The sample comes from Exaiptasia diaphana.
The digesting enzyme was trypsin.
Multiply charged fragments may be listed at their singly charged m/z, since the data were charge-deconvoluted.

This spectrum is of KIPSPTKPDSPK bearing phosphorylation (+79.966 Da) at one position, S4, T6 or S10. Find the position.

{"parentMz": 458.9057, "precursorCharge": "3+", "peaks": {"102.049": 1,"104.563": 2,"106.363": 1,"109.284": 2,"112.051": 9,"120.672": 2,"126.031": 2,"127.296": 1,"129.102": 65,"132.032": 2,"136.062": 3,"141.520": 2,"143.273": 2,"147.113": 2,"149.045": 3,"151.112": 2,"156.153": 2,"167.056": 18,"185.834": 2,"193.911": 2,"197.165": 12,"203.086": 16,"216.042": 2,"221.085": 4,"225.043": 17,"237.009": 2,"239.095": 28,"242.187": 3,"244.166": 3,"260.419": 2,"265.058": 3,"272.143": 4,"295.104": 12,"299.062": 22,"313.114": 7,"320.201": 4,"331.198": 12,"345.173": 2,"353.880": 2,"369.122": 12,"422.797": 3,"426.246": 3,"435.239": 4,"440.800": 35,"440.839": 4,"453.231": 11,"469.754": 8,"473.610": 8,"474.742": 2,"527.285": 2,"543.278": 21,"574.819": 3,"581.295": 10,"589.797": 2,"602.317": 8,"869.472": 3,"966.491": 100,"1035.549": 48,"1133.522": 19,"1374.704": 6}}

Supporting ion data: y8(2+) at 435.239 and y8 at 869.472. Fit: S4, not T6. S4 fits y3 at 331.198, y8(2+) at 435.239 and y5 at 543.278; the alternative, S10, fails to. Answer: S4 (KIPS[Phospho]PTKPDSPK).

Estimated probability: 0.99
Matched peaks: y1-H2O (129.102); y1 (147.113); b2 (242.187); y2 (244.166); y5(2+) (272.143); y3 (331.198); prec-H3PO4(3+) (426.246); y8(2+) (435.239); prec-NH3(3+) (453.231); y9-H3PO4(2+) (469.754); y5 (543.278); y11-H3PO4(2+) (574.819); y8 (869.472); y10-H3PO4 (1035.549); y10 (1133.522); prec (1374.704)